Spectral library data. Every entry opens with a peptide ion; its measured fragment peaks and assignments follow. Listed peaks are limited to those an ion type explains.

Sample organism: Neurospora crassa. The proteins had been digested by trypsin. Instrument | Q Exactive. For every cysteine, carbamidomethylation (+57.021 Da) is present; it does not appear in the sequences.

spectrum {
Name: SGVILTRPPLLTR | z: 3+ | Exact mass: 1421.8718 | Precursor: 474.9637
 mass/charge    abundance        label
--------------------------------------
     696.442           40          y_6
     590.383           56      y_10 2+
     533.841           57       y_9 2+
     477.300           21       y_8 2+
     371.240            8      y_3-H2O
     348.725           12       y_6 2+
     244.130           34          b_3
     226.118           13      b_3-H2O
     216.136            9          a_3
     175.119          100          y_1
     158.093           20      y_1-NH3
     157.109           11      y_1-H2O
     145.061           16          b_2
     117.067            8          a_2
     112.087           24    imm R-NH3
}
Confidence: 99%